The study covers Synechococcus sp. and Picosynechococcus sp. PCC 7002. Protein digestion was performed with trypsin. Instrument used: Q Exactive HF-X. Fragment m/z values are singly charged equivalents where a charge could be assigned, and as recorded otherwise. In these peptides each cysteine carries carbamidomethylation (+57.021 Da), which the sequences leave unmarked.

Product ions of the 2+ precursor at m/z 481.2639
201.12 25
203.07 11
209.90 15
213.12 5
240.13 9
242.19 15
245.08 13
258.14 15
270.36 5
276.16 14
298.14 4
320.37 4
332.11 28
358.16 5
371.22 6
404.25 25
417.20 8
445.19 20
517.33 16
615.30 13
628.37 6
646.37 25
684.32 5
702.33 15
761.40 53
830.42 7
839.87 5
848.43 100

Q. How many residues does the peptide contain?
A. The peptide is 8 residues long.

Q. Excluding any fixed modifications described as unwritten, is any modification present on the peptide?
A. No.

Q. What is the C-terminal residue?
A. Residue: lysine (K).

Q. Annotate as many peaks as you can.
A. 276.16 y2 | 404.25 y3 | 517.33 y4 | 646.37 y5 | 761.40 y6 | 848.43 y7 | 201.12 b2 | 445.19 b4 | 258.14 y2-H2O | 628.37 y5-H2O | 830.42 y7-H2O | 298.14 b3-H2O | 417.20 a4 | 203.07 internal SD | 242.19 internal LK | 245.08 internal DE | 332.11 internal SDE | 358.16 internal DEL | 371.22 internal ELK

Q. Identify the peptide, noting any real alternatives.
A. {"LSDELKEK": "99%"}

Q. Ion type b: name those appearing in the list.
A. b2 and b4.

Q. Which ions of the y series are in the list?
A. y2, y3, y4, y5, y6 and y7.

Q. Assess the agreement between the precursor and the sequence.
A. The calculated m/z is 481.2637, so the error is +0.5 ppm.

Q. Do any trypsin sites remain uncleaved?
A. No cut occurred after K6, so the count is 1.